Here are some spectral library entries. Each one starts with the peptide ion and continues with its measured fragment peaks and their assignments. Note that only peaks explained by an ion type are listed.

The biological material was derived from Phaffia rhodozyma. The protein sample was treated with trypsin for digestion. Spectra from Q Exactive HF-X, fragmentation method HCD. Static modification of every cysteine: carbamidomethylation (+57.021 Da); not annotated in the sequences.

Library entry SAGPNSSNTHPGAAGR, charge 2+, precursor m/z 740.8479
```text
> 127.086 , 1 (int. GP-CO)
> 131.082 , 3 (a2)
> 155.081 , 1 (int. GP)
> 159.077 , 2 (b2)
> 175.119 , 3 (y1)
> 212.103 , 5 (int. PN)
> 216.098 , 2 (b3)
> 232.140 , 6 (y2)
> 269.124 , 4 (int. GPN)
> 299.134 , 2 (int. PNS)
> 303.177 , 8 (y3)
> 356.155 , 2 (int. GPNS)
> 374.215 , 3 (y4)
> 409.184 , 2 (b5-H2O)
> 410.167 , 2 (b5-NH3)
> 427.193 , 2 (b5)
> 431.236 , 6 (y5)
> 484.237 , 1 (y10 2+)
> 497.199 , 1 (b6-NH3)
> 511.261 , 2 (y6-NH3)
> 514.225 , 1 (b6)
> 527.754 , 4 (y11 2+)
> 528.289 , 100 (y6)
> 583.247 , 1 (b7-H2O)
> 584.775 , 1 (y12 2+)
> 601.258 , 1 (b7)
> 624.297 , 3 (y13-H2O 2+)
> 624.791 , 4 (y13-NH3 2+)
> 633.302 , 23 (y13 2+)
> 652.808 , 5 (y14-H2O 2+)
> 653.302 , 11 (y14-NH3 2+)
> 661.813 , 39 (y14 2+)
> 665.347 , 16 (y7)
> 688.817 , 1 (y15-NH3 2+)
> 697.335 , 4 (y15 2+)
> 731.843 , 9 (parent-H2O 2+)
> 732.337 , 18 (parent-NH3 2+)
> 766.395 , 9 (y8)
> 798.336 , 2 (b9-H2O)
> 799.323 , 1 (b9-NH3)
> 816.347 , 1 (b9)
> 863.413 , 1 (y9-NH3)
> 880.439 , 10 (y9)
> 925.412 , 6 (a10)
> 935.395 , 6 (b10-H2O)
> 936.385 , 5 (b10-NH3)
> 950.445 , 1 (y10-NH3)
> 953.407 , 16 (b10)
> 967.471 , 14 (y10)
> 1036.491 , 1 (y11-H2O)
> 1054.502 , 12 (y11)
> 1107.479 , 1 (b12)
> 1151.522 , 1 (y12-NH3)
> 1168.542 , 4 (y12)
> 1249.558 , 2 (b14)
> 1265.599 , 1 (y13)
> 1322.620 , 1 (y14)
```
Conf.: 99%

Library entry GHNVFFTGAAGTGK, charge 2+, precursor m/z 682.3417
```text
> 110.072 , 18 (imm(H))
> 120.081 , 14 (imm(F))
> 129.102 , 35 (y1-H2O)
> 147.113 , 14 (y1)
> 167.093 , 20 (a2)
> 195.088 , 100 (b2)
> 204.134 , 14 (y2)
> 291.120 , 21 (b3-H2O)
> 305.182 , 10 (y3)
> 309.130 , 58 (b3)
> 362.203 , 42 (y4)
> 380.203 , 13 (a4)
> 408.200 , 31 (b4)
> 433.239 , 11 (y5)
> 555.268 , 10 (b5)
> 561.300 , 27 (y7)
> 662.346 , 18 (y8)
> 673.332 , 9 (parent-H2O 2+)
> 809.411 , 19 (y9)
> 956.483 , 33 (y10)
> 1055.545 , 15 (y11)
> 1169.591 , 18 (y12)
```
Conf.: 99%